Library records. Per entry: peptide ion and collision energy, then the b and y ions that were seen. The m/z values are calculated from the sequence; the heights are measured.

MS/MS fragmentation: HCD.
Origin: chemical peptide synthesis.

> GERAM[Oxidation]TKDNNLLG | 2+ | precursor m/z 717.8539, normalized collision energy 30
- {187.071, 0.02} "b2"
- {189.123, 0.09} "y2"
- {302.207, 0.03} "y3"
- {343.172, 0.16} "b3"
- {395.697, 0.01} "b7^2"
- {414.210, 0.08} "b4"
- {453.211, 0.03} "b8^2"
- {510.232, 0.18} "b9^2"
- {530.293, 0.01} "y5"
- {561.245, 0.25} "b5"
- {567.254, 0.35} "b10^2"
- {623.796, 1.00} "b11^2"
- {624.822, 0.04} "y11^2"
- {662.293, 0.22} "b6"
- {680.338, 0.68} "b12^2"
- {689.343, 0.03} "y12^2"
- {773.415, 0.03} "y7"
- {790.388, 0.15} "b7"
- {905.415, 0.14} "b8"
- {1019.457, 0.08} "b9"
- {1133.500, 0.03} "b10"
- {1246.584, 0.02} "b11"

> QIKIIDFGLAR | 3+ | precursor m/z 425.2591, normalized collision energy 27
- {175.119, 0.09} "y1"
- {180.124, 0.03} "y3^2"
- {208.634, 0.01} "y4^2"
- {242.150, 0.02} "b2"
- {246.156, 0.23} "y2"
- {282.169, 0.11} "y5^2"
- {356.224, 0.02} "b6^2"
- {359.240, 0.22} "y3"
- {370.245, 0.01} "b3"
- {416.262, 1.00} "y4"
- {483.329, 0.05} "b4"
- {516.814, 0.06} "y9^2"
- {563.330, 0.41} "y5"
- {596.413, 0.02} "b5"
- {678.357, 0.27} "y6"
- {711.440, 0.07} "b6"
- {791.441, 0.08} "y7"
- {904.525, 0.03} "y8"

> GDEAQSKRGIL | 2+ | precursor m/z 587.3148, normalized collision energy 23
- {173.056, 0.05} "b2"
- {302.098, 0.09} "b3"
- {373.135, 0.09} "b4"
- {401.251, 0.05} "y7^2"
- {436.715, 0.05} "b8^2"
- {436.769, 0.21} "y8^2"
- {458.309, 0.06} "y4"
- {465.225, 0.02} "b9^2"
- {501.194, 0.05} "b5"
- {501.291, 1.00} "y9^2"
- {521.767, 0.52} "b10^2"
- {558.804, 0.06} "y10^2"
- {586.404, 0.05} "y5"
- {673.436, 0.17} "y6"
- {801.494, 0.09} "y7"
- {872.531, 0.03} "y8"